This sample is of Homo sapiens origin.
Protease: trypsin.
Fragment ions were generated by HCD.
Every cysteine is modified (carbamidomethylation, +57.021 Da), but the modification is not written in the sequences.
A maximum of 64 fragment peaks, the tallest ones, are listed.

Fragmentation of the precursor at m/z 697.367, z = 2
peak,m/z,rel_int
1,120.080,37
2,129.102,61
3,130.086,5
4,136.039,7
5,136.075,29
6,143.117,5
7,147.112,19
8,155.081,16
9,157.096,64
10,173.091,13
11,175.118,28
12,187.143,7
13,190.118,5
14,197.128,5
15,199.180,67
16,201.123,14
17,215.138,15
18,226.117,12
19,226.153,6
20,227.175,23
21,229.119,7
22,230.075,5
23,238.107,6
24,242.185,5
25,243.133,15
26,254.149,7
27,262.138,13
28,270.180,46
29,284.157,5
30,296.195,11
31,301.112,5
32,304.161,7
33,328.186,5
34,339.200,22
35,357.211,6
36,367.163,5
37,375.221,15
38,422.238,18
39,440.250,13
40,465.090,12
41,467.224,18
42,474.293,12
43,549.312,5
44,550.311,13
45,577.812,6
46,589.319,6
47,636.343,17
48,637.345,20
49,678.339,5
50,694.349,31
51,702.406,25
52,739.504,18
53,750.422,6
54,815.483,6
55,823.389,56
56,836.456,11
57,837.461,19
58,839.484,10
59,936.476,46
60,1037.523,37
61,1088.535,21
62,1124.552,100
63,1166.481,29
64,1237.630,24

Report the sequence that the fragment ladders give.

The uncharged mass of the precursor at m/z 697.367 (2+) is 1392.719 Da.

With water plus a proton (19.018) as the starting point, the y ladder from the C-terminus reads:
y1 175.118: +156.100 = R
y2 304.161: +129.043 = E
y3 467.224: +163.063 = Y
y5 694.349: +227.125 = a gap (could be A + R, or L/I + N, or Q + V, in either order)
y6 823.389: +129.040 = E
y7 936.476: +113.087 = L/I
y8 1037.523: +101.047 = T
y9 1124.552: +87.029 = S
y10 1237.630: +113.078 = L/I
From: last y ion; to: whole peptide (MH+); difference: 156.10 = a gap (could be R, or G + V, in either order)

b series, reading in from the N-terminus, initial value a proton (1.007):
b? 157.096: +156.089 = a gap (could be R, or G + V, in either order)
b? 270.180: +113.084 = L/I
b? 357.211: +87.031 = S

Sequence with mass gaps: <156.089>LSTLE<227.125>YER. L stands for leucine or isoleucine, which have the same mass.

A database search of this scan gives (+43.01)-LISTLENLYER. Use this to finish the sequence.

156.089: (+43.01)-L, 156.090 by calculation
227.125: NL, 227.127 by calculation
Peptide mass: 1392.725 Da (calculated).

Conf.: 0.99
Assigned peaks:
- 1124.55: y9
- 157.10: b1
- 129.10: a1
- 823.39: y6
- 270.18: b2
- 936.48: y7
- 1037.52: y8
- 694.35: y5
- 136.08: Imm-Y
- 175.12: y1
- 1237.63: y10
- 339.20: b3-18
- 467.22: y3
- 243.13: int. LE
- 215.14: int. TL
- 201.12: int. IS
- 440.25: b4-18
- 187.14: int. TL-28
- 304.16: y2
- 357.21: b3
- 242.19: a2
- 197.13: int. TL-18